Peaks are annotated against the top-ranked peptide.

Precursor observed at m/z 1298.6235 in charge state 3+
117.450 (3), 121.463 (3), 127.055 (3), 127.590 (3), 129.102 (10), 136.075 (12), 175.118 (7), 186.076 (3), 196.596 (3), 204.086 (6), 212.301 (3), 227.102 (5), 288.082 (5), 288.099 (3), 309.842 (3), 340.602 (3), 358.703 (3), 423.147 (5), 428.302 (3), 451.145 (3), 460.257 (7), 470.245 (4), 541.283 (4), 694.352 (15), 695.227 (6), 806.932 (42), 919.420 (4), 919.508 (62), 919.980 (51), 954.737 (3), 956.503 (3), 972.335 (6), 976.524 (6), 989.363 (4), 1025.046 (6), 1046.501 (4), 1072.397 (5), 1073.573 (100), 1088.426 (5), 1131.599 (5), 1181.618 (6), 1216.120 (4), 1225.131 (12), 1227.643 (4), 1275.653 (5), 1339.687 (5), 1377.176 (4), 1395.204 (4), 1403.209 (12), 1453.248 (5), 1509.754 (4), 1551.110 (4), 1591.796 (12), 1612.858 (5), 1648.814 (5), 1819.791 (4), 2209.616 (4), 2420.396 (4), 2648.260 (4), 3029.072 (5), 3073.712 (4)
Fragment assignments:
175.118  y1+ +R
470.245  y4+ +HAS
541.283  y5+ +A
919.508  y9+
460.257  y9++
1612.858  y15+
806.932  y15++
919.980  y17++ +PE
976.524  y18++ +L
1025.046  y19++ +P
1073.573  y20++ +P
1181.618  y22++ +TN[Deamidated]
1225.131  y23++ +S
1275.653  y24++ +T
1339.687  y25++ +Q
1453.248  y27++ +VQ
1591.796  y29++ +YN
1648.814  y30++ +N
288.082  b3+ +GDD
451.145  b4+ +Y
989.363  b8+
1088.426  b9+ +V
1216.120  y23-H2O++
1395.204  y26-NH3++
695.227  b6-NH3+
972.335  b8-NH3+
423.147  a4+
227.102  int PE
694.352  int PGYFTK
136.075  Imm-Y
Peptide call: GDDYFNYNVQQTSTN[Deamidated]PPLPEPGYFTKPPIAAHASR
Certainty: secure, 99%
Alternative assignments: none in contention
Mods: deamidation on N15
Molecular formula: C176H253N45O56
Calculated monoisotopic mass: 3892.8333 Da
Error: +3.9 ppm
Cleavages seen: 19 of 34
Protein: E3 SUMO-protein ligase RanBP2 (RANBP2, P49792)
Residues: 958-992
Species: Homo sapiens
Measured neutral mass: 3892.849 Da

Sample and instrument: The sample derives from Homo sapiens. Experimental condition: method: strong cation exchange fractionation; extract: strong cation exchange peptide fraction; fraction: SCX fraction X. Protease for the digest: trypsin. Fragmentation type: HCD.